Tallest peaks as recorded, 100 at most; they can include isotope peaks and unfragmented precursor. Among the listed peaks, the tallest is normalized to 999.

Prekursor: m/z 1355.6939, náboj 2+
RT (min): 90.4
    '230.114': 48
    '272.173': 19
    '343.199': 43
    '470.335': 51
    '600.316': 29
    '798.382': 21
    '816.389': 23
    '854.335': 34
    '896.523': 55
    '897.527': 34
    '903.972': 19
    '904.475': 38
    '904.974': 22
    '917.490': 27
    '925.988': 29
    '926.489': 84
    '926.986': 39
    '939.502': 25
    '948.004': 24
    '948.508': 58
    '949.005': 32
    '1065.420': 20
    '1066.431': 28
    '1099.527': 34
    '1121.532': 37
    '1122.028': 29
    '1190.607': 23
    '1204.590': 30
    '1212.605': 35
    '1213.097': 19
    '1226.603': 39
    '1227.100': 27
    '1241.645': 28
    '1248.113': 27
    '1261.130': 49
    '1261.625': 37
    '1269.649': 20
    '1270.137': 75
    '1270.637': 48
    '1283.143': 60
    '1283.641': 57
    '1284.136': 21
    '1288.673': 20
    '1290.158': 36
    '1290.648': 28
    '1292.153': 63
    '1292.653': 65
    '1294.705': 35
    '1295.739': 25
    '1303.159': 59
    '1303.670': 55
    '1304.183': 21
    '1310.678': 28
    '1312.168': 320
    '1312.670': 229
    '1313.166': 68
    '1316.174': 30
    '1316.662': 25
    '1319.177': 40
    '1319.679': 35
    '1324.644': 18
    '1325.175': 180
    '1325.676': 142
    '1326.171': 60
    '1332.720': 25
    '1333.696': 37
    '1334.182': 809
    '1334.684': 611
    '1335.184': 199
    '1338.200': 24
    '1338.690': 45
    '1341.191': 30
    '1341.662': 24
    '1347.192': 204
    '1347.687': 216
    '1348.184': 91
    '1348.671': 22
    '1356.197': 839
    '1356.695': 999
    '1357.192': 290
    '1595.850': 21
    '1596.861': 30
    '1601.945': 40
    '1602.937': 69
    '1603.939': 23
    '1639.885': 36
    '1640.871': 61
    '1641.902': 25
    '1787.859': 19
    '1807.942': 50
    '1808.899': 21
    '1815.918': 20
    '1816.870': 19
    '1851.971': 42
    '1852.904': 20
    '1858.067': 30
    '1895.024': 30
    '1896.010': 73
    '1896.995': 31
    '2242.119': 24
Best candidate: no peptide assigned

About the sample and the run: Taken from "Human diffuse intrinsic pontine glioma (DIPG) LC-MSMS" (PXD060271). Taxonomy: Homo sapiens. The sample: material: cells; extract: anti-Flag immunoprecipitation. Digestion of the proteins employed trypsin. Fragmentation: HCD; instrument: Q Exactive HF.